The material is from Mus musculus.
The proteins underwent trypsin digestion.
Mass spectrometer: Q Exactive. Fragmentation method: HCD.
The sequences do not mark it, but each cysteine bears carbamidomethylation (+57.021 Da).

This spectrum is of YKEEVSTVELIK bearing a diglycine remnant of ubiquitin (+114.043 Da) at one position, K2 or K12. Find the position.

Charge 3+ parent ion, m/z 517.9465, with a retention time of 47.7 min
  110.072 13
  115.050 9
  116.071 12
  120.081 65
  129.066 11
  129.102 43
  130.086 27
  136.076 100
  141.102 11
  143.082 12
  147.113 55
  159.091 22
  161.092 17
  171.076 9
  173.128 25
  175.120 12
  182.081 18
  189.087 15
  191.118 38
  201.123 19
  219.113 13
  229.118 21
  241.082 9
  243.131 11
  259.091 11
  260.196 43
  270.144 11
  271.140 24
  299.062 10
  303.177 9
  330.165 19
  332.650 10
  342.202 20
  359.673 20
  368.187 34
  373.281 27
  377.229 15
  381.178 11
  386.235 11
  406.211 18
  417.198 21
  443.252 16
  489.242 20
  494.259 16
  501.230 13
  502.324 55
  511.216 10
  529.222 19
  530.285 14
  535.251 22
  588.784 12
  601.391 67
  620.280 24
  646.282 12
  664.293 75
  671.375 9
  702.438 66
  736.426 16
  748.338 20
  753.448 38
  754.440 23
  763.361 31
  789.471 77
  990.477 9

Checked against y5 at 601.391, b4 at 664.293 and y7 at 789.471: K2 fits, no fit for K12. The answer is K2, corresponding to YK[GG]EEVSTVELIK.

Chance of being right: 99%
Assigned peaks:
- y1-H2O, 129.102
- y1-NH3, 130.086
- imm. Y, 136.076
- y1, 147.113
- internal ST-CO, 161.092
- internal ST-H2O, 171.076
- internal TV-CO, 173.128
- internal ST, 189.087
- internal TV, 201.123
- internal EV, 229.118
- internal EE-H2O, 241.082
- internal EE, 259.091
- y2, 260.196
- internal TVE, 330.165
- b4²⁺, 332.650
- internal VEL, 342.202
- y3, 373.281
- y7-H2O²⁺, 386.235
- b2, 406.211
- internal EVST, 417.198
- internal TVEL, 443.252
- internal K[GG]EE, 501.230
- y4, 502.324
- b3, 535.251
- y5, 601.391
- b4-H2O, 646.282
- b4, 664.293
- y6, 702.438
- b5, 763.361
- y7, 789.471